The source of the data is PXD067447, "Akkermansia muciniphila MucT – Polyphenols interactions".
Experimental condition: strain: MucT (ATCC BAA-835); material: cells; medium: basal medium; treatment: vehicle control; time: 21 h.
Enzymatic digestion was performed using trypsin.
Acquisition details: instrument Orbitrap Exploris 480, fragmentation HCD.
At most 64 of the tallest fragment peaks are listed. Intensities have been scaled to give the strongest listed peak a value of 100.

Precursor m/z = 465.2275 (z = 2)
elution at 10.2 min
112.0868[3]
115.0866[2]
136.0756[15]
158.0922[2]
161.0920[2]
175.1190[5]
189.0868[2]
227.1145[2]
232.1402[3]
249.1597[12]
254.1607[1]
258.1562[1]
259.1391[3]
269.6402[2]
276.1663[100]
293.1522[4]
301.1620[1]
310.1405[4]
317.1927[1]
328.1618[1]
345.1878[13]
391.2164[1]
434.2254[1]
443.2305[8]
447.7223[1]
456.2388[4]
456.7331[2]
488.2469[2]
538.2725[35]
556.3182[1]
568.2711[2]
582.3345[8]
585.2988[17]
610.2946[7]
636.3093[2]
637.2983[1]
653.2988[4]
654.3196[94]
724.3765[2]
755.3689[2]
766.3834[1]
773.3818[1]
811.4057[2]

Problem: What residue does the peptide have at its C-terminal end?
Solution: E (glutamate).

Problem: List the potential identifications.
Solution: YIDPRHE (high, 95%)

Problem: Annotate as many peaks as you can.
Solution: 112.0868 -> immonium R-NH3 | 136.0756 -> immonium Y | 249.1597 -> a2 | 259.1391 -> b2-H2O | 269.6402 -> y4^2 | 538.2725 -> y4 | 653.2988 -> y5 | 766.3834 -> y6

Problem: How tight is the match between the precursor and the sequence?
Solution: The m/z should be 465.2274 in theory, so the error is +0.2 ppm.

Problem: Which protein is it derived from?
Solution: NIF system FeS cluster assembly NifU N-terminal domain-containing protein (Amuc_1902, B2UNK0), residues 224 to 230.

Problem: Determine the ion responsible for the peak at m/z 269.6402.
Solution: For m/z 269.6402, the assignment is y4^2: the last 4 residues (PRHE), charge 2+.

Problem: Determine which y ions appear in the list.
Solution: y4, y5 and y6.